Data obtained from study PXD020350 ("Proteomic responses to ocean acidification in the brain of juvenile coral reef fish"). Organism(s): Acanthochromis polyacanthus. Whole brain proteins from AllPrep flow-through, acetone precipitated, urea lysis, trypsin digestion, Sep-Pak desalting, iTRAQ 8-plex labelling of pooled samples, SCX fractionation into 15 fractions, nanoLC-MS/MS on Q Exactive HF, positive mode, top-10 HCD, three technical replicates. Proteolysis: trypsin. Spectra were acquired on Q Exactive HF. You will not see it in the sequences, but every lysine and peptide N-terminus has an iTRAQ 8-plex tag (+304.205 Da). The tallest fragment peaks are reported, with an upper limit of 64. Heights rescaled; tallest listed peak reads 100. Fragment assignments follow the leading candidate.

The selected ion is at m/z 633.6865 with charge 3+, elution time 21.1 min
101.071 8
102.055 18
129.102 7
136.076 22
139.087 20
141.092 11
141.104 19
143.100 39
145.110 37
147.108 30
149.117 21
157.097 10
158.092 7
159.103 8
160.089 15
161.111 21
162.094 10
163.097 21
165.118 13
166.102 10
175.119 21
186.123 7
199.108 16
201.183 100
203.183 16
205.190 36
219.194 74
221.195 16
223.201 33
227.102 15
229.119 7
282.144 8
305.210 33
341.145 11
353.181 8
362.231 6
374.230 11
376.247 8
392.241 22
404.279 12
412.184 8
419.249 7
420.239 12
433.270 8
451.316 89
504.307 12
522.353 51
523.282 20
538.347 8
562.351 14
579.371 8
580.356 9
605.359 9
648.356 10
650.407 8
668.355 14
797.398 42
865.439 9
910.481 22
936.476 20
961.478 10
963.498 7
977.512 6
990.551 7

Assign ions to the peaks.
mz,ion
451.316,y1
522.353,y2
392.241,b1
523.282,b2
865.439,b6
936.476,b7
305.210,cleaved tag

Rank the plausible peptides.
1. SMPTSGALDNVAK	near certain, 99%

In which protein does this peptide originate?
Phosphoglucomutase 1 (A0A3Q1F7S9), residues 114 to 126.